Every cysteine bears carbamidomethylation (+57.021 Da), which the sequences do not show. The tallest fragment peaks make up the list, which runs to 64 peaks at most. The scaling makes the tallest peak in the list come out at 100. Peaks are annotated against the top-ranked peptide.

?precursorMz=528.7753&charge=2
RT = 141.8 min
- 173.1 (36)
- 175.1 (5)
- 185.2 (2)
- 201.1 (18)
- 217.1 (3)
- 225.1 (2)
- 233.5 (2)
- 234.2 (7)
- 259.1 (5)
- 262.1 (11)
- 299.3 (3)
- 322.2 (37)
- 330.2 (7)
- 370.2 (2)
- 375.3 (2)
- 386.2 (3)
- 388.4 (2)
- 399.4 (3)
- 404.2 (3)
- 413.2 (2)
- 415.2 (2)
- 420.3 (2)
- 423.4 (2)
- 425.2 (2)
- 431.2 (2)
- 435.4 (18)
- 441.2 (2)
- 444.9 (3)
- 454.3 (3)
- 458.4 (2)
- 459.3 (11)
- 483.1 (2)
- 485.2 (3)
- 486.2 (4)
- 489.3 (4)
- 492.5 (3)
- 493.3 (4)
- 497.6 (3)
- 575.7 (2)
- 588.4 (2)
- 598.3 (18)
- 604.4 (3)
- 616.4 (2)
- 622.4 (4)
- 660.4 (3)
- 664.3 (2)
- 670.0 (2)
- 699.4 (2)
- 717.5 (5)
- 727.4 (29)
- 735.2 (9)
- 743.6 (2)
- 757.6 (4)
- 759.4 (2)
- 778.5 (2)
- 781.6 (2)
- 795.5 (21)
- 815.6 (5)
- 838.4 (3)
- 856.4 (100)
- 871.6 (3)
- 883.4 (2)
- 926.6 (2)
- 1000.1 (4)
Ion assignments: 175.1 [y1]; 322.2 [y2]; 435.4 [y3]; 598.3 [y4]; 727.4 [y5]; 856.4 [y6]; 485.2 [y7 2+]; 201.1 [b2]; 330.2 [b3]; 459.3 [b4]; 622.4 [b5]; 735.2 [b6]; 838.4 [y6-H2O]; 441.2 [b4-H2O]; 173.1 [a2]
Peptide call: SIEEYLFR - 99%
Theoretical neutral mass: 1055.5288 Da | Explained intensity: 65% | Bond coverage: 7 of 7 | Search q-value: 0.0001

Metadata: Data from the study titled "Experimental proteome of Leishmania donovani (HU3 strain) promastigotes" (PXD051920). The biological material was derived from Leishmania donovani. Sample conditions: strain: HU3; material: promastigote cells; time: mid-logarithmic growth phase; medium: RPMI with 10% fetal bovine serum and hemin. For digestion, trypsin was used. MS used: LTQ Orbitrap Velos. Low-resolution MS/MS; allow 0.5 m/z on fragment masses.